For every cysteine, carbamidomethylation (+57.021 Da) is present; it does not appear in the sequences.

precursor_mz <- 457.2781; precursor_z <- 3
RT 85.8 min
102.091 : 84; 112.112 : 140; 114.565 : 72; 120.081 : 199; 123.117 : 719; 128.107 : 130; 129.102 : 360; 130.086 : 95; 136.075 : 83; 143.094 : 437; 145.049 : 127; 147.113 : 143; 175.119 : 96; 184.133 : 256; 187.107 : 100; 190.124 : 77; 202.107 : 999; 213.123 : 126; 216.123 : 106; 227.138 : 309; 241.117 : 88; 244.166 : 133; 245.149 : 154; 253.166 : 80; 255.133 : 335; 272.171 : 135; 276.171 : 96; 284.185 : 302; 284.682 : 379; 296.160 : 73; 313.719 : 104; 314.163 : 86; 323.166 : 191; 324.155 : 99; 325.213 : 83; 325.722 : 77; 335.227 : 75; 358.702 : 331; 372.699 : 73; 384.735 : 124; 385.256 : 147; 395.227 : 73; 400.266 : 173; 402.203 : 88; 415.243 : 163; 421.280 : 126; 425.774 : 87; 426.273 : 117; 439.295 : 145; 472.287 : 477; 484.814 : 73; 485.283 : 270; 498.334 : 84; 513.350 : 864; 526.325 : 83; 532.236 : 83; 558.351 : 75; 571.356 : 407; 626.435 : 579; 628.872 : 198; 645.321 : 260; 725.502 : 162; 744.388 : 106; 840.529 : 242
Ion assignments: 112.112 = a1; 120.081 = imm. F; 129.102 = y1-H2O; 130.086 = y1-NH3; 147.113 = y1; 227.138 = a2; 244.166 = y2; 255.133 = b2; 313.719 = y5++; 314.163 = b5-H2O++; 323.166 = b5++; 372.699 = b6++; 400.266 = y3; 402.203 = b3; 484.814 = y8++; 513.350 = y4; 558.351 = y9++; 626.435 = y5; 645.321 = b5; 725.502 = y6; 744.388 = b6; 840.529 = y7
Candidates, best first:
  [Delta:H(2)C(2)]-LDFKDVLLRPK [tentative, 60%]

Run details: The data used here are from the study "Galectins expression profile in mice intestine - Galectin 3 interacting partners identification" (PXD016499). In terms of species, the sample is from Mus musculus. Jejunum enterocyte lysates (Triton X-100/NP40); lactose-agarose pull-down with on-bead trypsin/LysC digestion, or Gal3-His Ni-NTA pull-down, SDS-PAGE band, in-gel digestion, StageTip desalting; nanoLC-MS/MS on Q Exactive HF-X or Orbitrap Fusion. Protease: trypsin. The technique used to fragment the peptides was HCD.